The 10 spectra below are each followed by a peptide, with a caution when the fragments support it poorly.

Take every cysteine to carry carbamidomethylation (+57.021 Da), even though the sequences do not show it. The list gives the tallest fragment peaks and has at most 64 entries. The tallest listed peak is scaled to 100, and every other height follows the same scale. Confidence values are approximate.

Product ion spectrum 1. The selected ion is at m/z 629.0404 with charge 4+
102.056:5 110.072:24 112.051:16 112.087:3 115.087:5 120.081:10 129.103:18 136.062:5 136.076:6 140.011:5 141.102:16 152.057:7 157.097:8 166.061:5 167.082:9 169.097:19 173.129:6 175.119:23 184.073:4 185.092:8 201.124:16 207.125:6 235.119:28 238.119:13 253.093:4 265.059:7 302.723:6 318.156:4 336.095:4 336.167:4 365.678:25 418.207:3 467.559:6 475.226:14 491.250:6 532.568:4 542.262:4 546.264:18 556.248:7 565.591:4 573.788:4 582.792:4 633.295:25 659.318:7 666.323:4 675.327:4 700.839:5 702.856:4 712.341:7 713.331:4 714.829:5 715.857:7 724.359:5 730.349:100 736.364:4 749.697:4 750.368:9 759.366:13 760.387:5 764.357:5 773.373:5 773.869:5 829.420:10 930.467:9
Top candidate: APS[Phospho]PSRTEGEKEPHTVPSAGGGER [0.75]; else APSPS[Phospho]RTEGEKEPHTVPSAGGGER [0.05]
Species: Neurospora crassa
Identified fragments for the leading candidate:
102.06	imm E
110.07	imm H
112.09	imm R-NH3
141.10	a2
157.10	int. PS-CO
167.08	int. PS-H2O
169.10	b2
173.13	int. TV-CO
175.12	y1
185.09	int. PS
201.12	int. TV
207.13	int. PH-CO
235.12	int. PH
238.12	y5 2+
265.06	int. PS[Phospho]
318.16	int. PHT-H2O
336.10	b3
336.17	int. PHT
365.68	y8 2+
418.21	y4
475.23	y5
546.26	y6
573.79	y12-H2O 2+
582.79	y12 2+
633.30	y7
712.34	y8-H2O
730.35	y8
829.42	y9
930.47	y10

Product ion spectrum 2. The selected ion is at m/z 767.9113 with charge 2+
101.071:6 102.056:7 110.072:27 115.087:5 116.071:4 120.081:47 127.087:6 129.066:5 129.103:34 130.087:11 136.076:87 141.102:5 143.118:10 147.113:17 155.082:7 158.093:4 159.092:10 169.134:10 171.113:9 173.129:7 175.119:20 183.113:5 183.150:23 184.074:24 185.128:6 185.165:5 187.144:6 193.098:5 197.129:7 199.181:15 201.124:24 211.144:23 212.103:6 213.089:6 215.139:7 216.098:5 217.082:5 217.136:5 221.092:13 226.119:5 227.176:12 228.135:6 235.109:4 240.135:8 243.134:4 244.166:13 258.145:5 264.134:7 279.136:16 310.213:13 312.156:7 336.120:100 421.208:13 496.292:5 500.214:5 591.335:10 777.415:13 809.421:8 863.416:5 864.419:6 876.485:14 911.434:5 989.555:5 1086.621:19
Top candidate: YGDIPIVWTETIK [0.99]
PTMs: none
Cleavages seen: 7 of 12
Species: Neurospora crassa
Identified fragments:
102.06	imm E
129.10	y1-H2O
130.09	y1-NH3
136.08	imm Y
147.11	y1
159.09	imm W
193.10	a2
221.09	b2
310.21	int. PIV
336.12	b3
496.29	int. PIVW
591.34	y5
777.42	y6
876.49	y7
1086.62	y9

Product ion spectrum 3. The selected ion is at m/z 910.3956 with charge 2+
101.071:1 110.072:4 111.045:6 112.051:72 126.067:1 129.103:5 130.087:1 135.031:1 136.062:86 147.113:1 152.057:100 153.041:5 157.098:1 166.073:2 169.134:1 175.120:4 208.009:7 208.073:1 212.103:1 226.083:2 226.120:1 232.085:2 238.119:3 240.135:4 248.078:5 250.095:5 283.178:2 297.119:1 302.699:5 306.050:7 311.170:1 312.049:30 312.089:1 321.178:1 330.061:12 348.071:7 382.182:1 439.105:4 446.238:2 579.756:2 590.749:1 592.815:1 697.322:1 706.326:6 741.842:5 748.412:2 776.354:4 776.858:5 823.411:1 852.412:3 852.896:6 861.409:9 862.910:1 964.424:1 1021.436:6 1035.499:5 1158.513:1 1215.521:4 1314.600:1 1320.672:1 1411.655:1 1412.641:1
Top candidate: VAS[Phospho]APVGHGGEMSEQQR [0.90]
PTMs: phosphorylation on S3
Cleavages seen: 8 of 16
Species: Neurospora crassa
Identified fragments:
101.07	imm Q
110.07	imm H
175.12	y1
240.14	b3-H3PO4
311.17	b4-H3PO4
579.76	y10 2+
697.32	y13-H2O 2+
706.33	y13 2+
741.84	y14 2+
776.35	y15-H3PO4 2+
776.86	y15-H3PO4 2+ 13C
861.41	p-H3PO4 2+
964.42	y8
1021.44	y9
1158.51	y10
1215.52	y11
1314.60	y12
1411.66	y13

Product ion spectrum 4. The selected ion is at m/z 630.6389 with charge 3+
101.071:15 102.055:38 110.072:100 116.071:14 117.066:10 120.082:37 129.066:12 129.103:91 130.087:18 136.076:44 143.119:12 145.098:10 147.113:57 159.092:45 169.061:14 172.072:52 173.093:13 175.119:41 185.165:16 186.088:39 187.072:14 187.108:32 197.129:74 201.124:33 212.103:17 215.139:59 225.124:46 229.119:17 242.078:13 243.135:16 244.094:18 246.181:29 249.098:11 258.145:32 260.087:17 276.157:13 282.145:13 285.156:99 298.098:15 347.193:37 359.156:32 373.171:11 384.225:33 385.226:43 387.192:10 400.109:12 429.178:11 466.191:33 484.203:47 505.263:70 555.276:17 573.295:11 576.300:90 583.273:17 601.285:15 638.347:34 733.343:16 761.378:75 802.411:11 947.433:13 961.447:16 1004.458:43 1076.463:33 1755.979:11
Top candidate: ELGSDVLTAGGEGQAGTAEK [0.99]
PTMs: none
Cleavages seen: 11 of 19
Species: Neurospora crassa
Identified fragments:
101.07	imm Q
102.06	a1
129.10	y1-H2O
130.09	y1-NH3
147.11	y1
186.09	int. AGG
215.14	a2
225.12	b2-H2O
242.08	int. GSD-H2O
243.14	b2
244.09	int. GGE
258.15	y2-H2O
260.09	int. GSD
276.16	y2
282.15	b3-H2O
347.19	y3
359.16	int. GSDV
373.17	int. LGSD
387.19	b4
484.20	b5-H2O
505.26	y5
576.30	y6
583.27	b6-H2O
601.29	b6
761.38	y8
947.43	y10
1004.46	y11

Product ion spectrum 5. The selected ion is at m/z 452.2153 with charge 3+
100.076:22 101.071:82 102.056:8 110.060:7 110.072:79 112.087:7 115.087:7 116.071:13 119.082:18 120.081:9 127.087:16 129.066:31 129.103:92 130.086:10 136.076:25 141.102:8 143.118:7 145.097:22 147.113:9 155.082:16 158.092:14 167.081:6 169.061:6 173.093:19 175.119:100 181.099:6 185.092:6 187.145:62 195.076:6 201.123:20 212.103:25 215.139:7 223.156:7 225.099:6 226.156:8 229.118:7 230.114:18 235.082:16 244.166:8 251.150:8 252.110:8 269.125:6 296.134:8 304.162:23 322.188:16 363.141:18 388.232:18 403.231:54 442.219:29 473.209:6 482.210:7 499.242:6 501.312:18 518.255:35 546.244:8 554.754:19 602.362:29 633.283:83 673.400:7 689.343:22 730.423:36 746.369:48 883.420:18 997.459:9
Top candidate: GATQNHLDDVER [0.99]
PTMs: none
Cleavages seen: 10 of 11
Species: Neurospora crassa
Identified fragments:
101.07	a2
102.06	imm E
110.07	imm H
112.09	imm R-NH3
129.07	b2
145.10	int. AT-CO
155.08	int. AT-H2O
158.09	y1-NH3
173.09	int. AT
175.12	y1
201.12	int. LD-CO
212.10	b3-H2O
223.16	int. HL-CO
229.12	int. LD
230.11	b3
251.15	int. HL
252.11	int. NH
296.13	b6-H2O 2+
304.16	y2
403.23	y3
442.22	y7 2+
499.24	y8 2+
518.26	y4
554.75	y9-NH3 2+
633.28	y5
746.37	y6
883.42	y7
997.46	y8

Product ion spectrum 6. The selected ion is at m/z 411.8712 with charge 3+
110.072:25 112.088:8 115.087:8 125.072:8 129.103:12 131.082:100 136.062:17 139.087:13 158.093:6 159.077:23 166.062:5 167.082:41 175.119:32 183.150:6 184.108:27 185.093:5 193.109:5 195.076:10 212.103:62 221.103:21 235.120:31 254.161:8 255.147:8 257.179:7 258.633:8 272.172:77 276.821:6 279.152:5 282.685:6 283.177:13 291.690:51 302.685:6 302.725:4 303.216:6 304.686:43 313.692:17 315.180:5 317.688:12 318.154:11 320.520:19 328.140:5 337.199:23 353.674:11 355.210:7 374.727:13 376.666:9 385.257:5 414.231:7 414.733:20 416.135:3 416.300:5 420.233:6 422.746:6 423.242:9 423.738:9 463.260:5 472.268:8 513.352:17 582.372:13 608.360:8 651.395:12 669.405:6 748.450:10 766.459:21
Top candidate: SAPNPSS[Phospho]PIRK [0.98]
PTMs: phosphorylation on S7
Cleavages seen: 4 of 10
Species: Neurospora crassa
Identified fragments:
112.09	imm R-NH3
129.10	y1-H2O
131.08	a2
159.08	b2
257.18	y4 2+
291.69	y5-H3PO4 2+
303.22	y2
416.30	y3
513.35	y4
582.37	y5-H3PO4
669.41	y6-H3PO4
766.46	y7-H3PO4

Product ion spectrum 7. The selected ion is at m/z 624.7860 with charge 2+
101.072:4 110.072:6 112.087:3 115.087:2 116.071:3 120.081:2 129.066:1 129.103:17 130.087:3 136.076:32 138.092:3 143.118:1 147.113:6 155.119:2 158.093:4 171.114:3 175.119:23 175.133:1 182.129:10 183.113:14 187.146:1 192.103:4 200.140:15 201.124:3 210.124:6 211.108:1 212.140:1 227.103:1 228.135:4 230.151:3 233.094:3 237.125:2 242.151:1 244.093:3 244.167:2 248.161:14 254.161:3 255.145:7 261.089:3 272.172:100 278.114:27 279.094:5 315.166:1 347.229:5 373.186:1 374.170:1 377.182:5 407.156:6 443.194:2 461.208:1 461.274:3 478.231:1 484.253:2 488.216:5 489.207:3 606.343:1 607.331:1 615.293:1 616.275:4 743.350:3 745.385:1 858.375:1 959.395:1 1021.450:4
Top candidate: QVYDQMPDPR [0.99]
PTMs: none
Cleavages seen: 7 of 9
Species: Neurospora crassa
Identified fragments:
101.07	a1
112.09	imm R-NH3
136.08	imm Y
158.09	y1-NH3
175.12	y1
200.14	a2
210.12	b2-H2O
211.11	b2-NH3
228.14	b2
244.09	int. DQ
254.16	y2-H2O
255.15	y2-NH3
272.17	y2
373.19	b3-H2O
374.17	b3-NH3
407.16	int. YDQ
484.25	y4
488.22	b4-H2O
615.29	y5
616.28	p-NH3 2+
743.35	y6
858.38	y7
959.40	b8-H2O
1021.45	y8

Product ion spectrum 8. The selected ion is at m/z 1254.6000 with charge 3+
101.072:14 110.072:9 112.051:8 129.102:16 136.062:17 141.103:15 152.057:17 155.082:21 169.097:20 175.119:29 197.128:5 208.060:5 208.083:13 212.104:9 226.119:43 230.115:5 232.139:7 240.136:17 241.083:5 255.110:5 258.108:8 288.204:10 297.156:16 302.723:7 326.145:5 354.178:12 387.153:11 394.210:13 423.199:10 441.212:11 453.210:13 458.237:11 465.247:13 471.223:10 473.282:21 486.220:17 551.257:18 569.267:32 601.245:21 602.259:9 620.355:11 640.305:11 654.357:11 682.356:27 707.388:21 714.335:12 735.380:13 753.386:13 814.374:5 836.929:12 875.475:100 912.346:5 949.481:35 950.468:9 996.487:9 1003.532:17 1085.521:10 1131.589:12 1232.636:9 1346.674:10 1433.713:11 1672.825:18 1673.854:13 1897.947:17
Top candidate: TGSGS[Phospho]VSANASIAPGAAGSQIPGAPAASNTQQPASFGQLR [0.35]; else TGS[Phospho]GSVSANASIAPGAAGSQIPGAPAASNTQQPASFGQLR [0.20]; else TGSGSVS[Phospho]ANASIAPGAAGSQIPGAPAASNTQQPASFGQLR [0.20]; else T[Phospho]GSGSVSANASIAPGAAGSQIPGAPAASNTQQPASFGQLR [0.15]
Species: Neurospora crassa
Identified fragments for the leading candidate:
101.07	imm Q
175.12	y1
212.10	int. AAS-H2O
226.12	int. APG
230.12	int. AAS
240.14	int. APA
288.20	y2
297.16	int. QPA
354.18	int. QQP
394.21	int. PGAPA
441.21	int. PAASN
465.25	int. PGAPAA
471.22	b6-H3PO4
473.28	y4
620.36	y5
707.39	y6
814.37	b10-H3PO4
836.93	y16 2+
875.48	y8
912.35	b10
949.48	y19 2+
1003.53	y9
1085.52	b13-H3PO4
1131.59	y10
1232.64	y11
1346.67	y12
1433.71	y13
1672.83	y16
1897.95	y19

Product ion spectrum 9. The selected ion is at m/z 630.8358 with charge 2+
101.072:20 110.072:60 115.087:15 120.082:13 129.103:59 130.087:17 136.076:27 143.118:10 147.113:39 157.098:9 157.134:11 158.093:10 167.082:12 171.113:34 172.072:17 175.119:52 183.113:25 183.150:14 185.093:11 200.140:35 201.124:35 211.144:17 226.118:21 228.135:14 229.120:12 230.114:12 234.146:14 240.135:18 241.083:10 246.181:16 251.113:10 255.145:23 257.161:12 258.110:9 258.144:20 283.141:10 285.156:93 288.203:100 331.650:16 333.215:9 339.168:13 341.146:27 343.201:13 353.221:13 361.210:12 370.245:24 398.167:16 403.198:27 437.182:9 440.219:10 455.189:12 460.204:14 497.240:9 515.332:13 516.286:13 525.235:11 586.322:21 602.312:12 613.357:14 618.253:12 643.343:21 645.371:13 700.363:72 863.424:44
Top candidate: LGNLYGGPQDVK [0.99]
PTMs: none
Cleavages seen: 9 of 11
Species: Neurospora crassa
Identified fragments:
101.07	imm Q
129.10	y1-H2O
130.09	y1-NH3
136.08	imm Y
143.12	a2
147.11	y1
171.11	b2
246.18	y2
257.16	a3
283.14	int. GPQ
285.16	b3
341.15	int. PQD
343.20	y3-H2O
361.21	y3
398.17	int. GPQD
586.32	y5
643.34	y6
700.36	y7
863.42	y8

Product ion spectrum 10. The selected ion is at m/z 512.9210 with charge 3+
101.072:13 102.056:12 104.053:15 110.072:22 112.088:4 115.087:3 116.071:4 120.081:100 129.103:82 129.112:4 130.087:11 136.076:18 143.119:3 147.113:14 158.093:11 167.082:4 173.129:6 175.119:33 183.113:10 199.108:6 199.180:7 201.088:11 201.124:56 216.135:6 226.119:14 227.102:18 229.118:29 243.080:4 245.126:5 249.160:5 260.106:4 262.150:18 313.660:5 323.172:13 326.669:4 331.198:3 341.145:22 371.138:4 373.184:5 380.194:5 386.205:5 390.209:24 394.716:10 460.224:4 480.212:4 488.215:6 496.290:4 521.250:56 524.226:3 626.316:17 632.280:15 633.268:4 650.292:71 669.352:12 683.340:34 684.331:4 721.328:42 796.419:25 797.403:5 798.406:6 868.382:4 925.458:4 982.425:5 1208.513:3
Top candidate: LSKPENFAEMQSR [0.99]
PTMs: none
Cleavages seen: 10 of 12
Species: Neurospora crassa
Identified fragments:
101.07	imm Q
102.06	imm E
104.05	imm M
112.09	imm R-NH3
120.08	imm F
129.11	imm R
158.09	y1-NH3
173.13	a2
175.12	y1
183.11	b2-H2O
199.11	int. PE-CO
201.09	int. AE
201.12	b2
216.14	int. SK
227.10	int. PE
245.13	y2-NH3
260.11	int. MQ
262.15	y2
326.67	b6-NH3 2+
341.15	int. PEN
373.18	y3-NH3
390.21	y3
488.22	int. PENF
521.25	y4
632.28	y5-H2O
633.27	y5-NH3
650.29	y5
669.35	b6
721.33	y6
798.41	b7-H2O
868.38	y7
982.43	y8
1208.51	y10

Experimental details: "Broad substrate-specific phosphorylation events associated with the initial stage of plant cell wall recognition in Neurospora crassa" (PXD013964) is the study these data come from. organism=Neurospora crassa. The protease used was trypsin. Which instrument? Q Exactive.